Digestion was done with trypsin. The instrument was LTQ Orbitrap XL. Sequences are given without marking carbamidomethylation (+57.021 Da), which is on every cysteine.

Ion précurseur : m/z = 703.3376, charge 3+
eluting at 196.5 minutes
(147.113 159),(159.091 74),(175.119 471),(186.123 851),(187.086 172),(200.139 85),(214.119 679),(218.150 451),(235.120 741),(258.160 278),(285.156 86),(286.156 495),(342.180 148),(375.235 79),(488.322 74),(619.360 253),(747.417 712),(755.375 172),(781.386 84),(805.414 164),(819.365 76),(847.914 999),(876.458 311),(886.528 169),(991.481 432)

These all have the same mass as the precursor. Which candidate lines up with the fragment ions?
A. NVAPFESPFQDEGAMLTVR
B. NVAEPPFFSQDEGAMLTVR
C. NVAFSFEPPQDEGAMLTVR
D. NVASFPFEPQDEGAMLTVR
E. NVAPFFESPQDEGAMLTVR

B, namely NVAEPPFFSQDEGAMLTVR. b and y ions that find a matching peak: 9 for A, 11 for B, 9 for C, 9 for D and 9 for E.

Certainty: 90%
Ion assignments: 175.12 y1, 375.24 y3, 488.32 y4, 619.36 y5, 747.42 y7, 876.46 y8, 991.48 y9, 847.91 y15^2, 214.12 b2, 285.16 b3, 755.38 b7, 186.12 a2, 342.18 int(PPF)